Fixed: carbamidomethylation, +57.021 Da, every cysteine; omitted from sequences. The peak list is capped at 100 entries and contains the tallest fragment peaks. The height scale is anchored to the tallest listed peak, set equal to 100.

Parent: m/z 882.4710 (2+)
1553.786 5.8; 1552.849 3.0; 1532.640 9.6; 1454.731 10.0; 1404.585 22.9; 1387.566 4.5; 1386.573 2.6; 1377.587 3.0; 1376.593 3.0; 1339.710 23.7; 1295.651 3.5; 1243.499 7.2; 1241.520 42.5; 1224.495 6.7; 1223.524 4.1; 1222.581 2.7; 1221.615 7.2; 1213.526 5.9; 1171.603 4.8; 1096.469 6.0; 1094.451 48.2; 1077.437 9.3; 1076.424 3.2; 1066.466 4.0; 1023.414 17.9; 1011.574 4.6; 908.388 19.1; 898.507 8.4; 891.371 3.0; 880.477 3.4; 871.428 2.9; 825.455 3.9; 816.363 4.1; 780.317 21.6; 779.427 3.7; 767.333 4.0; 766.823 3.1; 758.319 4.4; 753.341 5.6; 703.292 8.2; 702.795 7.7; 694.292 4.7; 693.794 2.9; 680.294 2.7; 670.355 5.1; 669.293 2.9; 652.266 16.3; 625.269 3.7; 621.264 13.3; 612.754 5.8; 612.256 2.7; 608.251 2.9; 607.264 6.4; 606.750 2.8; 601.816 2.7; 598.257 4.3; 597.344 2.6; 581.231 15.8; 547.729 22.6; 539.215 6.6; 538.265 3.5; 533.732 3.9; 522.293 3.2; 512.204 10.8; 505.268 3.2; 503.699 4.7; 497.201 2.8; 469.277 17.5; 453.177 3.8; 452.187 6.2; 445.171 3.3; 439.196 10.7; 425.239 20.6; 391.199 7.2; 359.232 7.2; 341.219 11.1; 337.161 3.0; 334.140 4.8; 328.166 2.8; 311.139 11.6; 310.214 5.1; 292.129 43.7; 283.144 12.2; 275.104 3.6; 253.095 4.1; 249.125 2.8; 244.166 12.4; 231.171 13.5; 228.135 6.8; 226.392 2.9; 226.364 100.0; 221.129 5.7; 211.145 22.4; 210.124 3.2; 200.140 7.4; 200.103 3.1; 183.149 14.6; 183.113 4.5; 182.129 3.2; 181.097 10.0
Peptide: PLVDPACITSIQPGAPK - 0.99
Modifications: only the fixed ones
Elemental formula: C78H130N20O24S
Intensity explained: 19%
Source protein: Serine/threonine-protein kinase PAK 4 (PAK4, O96013)
Position in protein: 52-68
Protein's organism: Homo sapiens
What each peak is: 244.166 y2; 469.277 y5; 597.344 y6; 898.507 y9; 1011.574 y10; 1171.603 y11; 1339.710 y13; 670.355 y13^2+; 1454.731 y14; 1553.786 y15; 211.145 b2; 310.214 b3; 425.239 b4; 522.293 b5; 1295.651 b12; 779.427 y8-H2O; 880.477 y9-H2O; 183.149 a2

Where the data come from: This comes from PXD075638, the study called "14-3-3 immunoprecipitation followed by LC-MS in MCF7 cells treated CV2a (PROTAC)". organism=Homo sapiens. Pan-14-3-3 antibody immunoprecipitation from 1 mg lysate on protein A/G magnetic beads, on-bead trypsin digestion, C18 desalting; nanoLC C18 50 cm, 68 min gradient, Orbitrap Exploris 480, DDA HCD positive mode. Sample details: strain: MCF7; material: cells; extract: pan-14-3-3 immunoprecipitation. The digesting enzyme was trypsin. Spectra were acquired by HCD fragmentation; the instrument was Orbitrap Exploris 480.